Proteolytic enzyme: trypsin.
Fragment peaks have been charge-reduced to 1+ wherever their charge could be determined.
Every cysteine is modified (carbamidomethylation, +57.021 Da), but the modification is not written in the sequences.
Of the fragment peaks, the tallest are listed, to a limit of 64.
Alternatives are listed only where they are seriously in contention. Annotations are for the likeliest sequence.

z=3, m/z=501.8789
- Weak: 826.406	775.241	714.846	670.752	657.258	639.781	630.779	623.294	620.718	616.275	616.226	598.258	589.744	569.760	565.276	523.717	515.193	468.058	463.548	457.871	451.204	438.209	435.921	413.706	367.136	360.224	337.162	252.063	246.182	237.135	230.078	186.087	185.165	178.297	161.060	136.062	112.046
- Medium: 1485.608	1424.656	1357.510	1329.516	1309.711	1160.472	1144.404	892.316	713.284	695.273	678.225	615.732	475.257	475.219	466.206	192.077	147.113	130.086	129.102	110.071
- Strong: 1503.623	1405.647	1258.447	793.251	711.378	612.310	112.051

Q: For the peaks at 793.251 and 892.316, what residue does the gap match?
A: Delta = 99.065; match: valine (V) (residue mass 99.068).

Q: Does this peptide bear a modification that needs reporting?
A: Yes; cyclisation to pyroglutamate on the N-terminus and phosphorylation on S3.

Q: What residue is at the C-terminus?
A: It is lysine (K).

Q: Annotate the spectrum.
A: 110.07 immonium H; 129.10 y1-H2O; 130.09 y1-NH3; 147.11 y1; 230.08 DN internal; 237.14 VH internal; 246.18 y2; 337.16 b3-H3PO4; 360.22 y3; 367.14 HDN internal; 413.71 y7++; 451.20 b4-H3PO4; 466.21 b8-H3PO4++; 515.19 b8++; 523.72 b9-H3PO4++; 569.76 y10-H3PO4++; 612.31 y5; 620.72 b10-H2O++; 670.75 b11-NH3++; 678.23 b5; 695.27 b6-H3PO4; 711.38 y6; 775.24 b6-H2O; 793.25 b6; 826.41 y7; 892.32 b7; 1144.40 b9; 1160.47 b10-H3PO4; 1258.45 b10; 1329.52 a11; 1357.51 b11; 1503.62 p

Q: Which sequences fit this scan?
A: [-17.0265]-QRS[+79.9663]NEDVHDNVK
Confidence: near certain, 99%

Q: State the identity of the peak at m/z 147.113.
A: At m/z 147.113 the ion is y1, which denotes the last residue (K), charge 1+.